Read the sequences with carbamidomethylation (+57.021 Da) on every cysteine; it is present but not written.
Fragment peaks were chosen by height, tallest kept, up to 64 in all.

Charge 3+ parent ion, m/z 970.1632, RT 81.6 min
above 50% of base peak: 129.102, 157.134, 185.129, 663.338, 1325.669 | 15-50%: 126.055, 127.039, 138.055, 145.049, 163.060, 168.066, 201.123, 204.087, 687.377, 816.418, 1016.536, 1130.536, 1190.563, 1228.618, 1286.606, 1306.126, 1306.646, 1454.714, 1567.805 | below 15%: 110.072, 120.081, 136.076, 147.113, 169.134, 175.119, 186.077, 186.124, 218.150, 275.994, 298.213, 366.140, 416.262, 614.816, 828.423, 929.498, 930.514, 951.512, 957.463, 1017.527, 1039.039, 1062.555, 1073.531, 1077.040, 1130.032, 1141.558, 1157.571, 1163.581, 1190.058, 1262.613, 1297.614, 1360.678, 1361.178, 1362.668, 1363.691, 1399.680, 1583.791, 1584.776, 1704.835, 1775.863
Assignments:
110.072 → immonium H
136.076 → immonium Y
157.134 → a2
175.119 → y1
185.129 → b2
201.123 → internal LS
298.213 → b3
416.262 → y4
614.816 → y12++
663.338 → y13++
687.377 → y7
816.418 → y8
929.498 → y9
1016.536 → y10
1077.040 → y20++
1141.558 → y21++
1228.618 → y12
1262.613 → y23++
1297.614 → y24-NH3++
1306.126 → y24++
1325.669 → y13
1362.668 → y25++
1454.714 → y14
1567.805 → y15
1583.791 → b14
1704.835 → y16
1775.863 → y17
Proposed peptides:
1. AILSNQEYTLAHLEPPDSLEAAEAGIR - 99%
Mods: none | Formula: C127H202N34O44 | Monoisotopic mass: 2907.4614 Da | Precursor error: +2.2 ppm | Explained intensity: 51% | Bond coverage: 17 of 26 | Protein match: Spectrin beta chain, erythrocytic (SPTB, P11277) | Position in protein: 1182-1208

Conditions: Organism of origin: Homo sapiens. Recorded for this sample: material: liver tissue; method: LC-MS/MS, Q Exactive HF. These are HCD spectra.